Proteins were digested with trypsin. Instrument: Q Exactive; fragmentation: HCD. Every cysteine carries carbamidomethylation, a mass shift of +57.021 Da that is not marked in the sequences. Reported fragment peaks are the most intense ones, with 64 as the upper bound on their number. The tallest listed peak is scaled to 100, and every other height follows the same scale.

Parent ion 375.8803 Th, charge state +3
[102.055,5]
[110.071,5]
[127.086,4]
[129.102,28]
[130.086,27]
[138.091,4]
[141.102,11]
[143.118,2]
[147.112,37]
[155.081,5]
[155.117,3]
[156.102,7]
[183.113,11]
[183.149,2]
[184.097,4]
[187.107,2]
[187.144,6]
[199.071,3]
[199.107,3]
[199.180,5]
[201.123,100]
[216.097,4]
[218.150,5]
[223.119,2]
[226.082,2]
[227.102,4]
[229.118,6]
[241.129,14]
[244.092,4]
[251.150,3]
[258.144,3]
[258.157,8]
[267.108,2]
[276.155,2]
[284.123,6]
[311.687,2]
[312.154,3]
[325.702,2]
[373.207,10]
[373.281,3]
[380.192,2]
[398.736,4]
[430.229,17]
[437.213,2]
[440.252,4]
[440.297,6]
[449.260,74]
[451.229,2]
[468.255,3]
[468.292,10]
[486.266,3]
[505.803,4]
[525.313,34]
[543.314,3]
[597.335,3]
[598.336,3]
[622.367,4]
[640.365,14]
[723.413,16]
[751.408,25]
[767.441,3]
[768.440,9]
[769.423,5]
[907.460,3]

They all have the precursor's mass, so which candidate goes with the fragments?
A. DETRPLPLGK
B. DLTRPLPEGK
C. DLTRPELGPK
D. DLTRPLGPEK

Candidate D, DLTRPLGPEK. Matching the b and y ions to the spectrum gives 2 for A, 9 for B, 8 for C and 12 for D.

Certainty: confident, 99%
Fragment matches: 102.055 [Imm-E], 127.086 [int GP-CO], 129.102 [y1-H2O], 130.086 [y1-NH3], 147.112 [y1], 155.081 [int GP], 187.107 [y3^2], 199.107 [int PE-CO], 201.123 [a2], 227.102 [int PE], 229.118 [b2], 258.144 [y2-H2O], 258.157 [int TR], 276.155 [y2], 284.123 [int GPE], 312.154 [b3-H2O], 373.207 [y3], 398.736 [y7^2], 430.229 [y4], 440.252 [y8-H2O^2], 449.260 [y8^2], 468.255 [b4-H2O], 468.292 [int LTRP], 486.266 [b4], 505.803 [y9^2], 543.314 [y5], 640.365 [y6]